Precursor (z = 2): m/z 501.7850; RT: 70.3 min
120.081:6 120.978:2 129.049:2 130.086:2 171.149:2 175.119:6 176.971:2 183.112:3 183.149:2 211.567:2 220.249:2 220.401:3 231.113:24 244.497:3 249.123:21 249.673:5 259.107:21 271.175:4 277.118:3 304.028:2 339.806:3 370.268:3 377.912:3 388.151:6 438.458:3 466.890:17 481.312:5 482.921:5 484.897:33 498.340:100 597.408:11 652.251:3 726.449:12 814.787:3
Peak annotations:
y1 +R: 175.119
y4 +PLI: 498.340
y4²⁺: 249.673
y5 +V: 597.408
y6 +E: 726.449
b2 +EF: 277.118
y2-NH3: 271.175
y4-NH3: 481.312
b2-H2O: 259.107
b3-H2O: 388.151
a2: 249.123
imm F: 120.081
Plausible peptides:
- EFEVPLIR (prob. 99%)
Modifications: none; Monoisotopic mass: 1001.5546 Da; Mass error: +0.9 ppm; Share of listed intensity explained: 62%; Cleavages seen: 4 of 7; Source protein: Nitrogenase molybdenum-iron protein beta chain (THSYN_08875, A0A2K8U641); Position in protein: 461-468; Order not fixed by the main ion series: E1-F2, P5-I7

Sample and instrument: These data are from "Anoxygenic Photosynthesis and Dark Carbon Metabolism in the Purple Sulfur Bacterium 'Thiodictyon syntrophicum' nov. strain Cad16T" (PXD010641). The material is from Candidatus Thiodictyon syntrophicum str. Cad16. Recorded for this sample: strain: Cad16T; genome: GCA_002813775.1; material: cells from in situ dialysis bag culture; medium: autotrophic Pfennig's medium II; setting: Lake Cadagno chemocline, in situ. Proteolytic enzyme: trypsin. Setup: Q Exactive, HCD.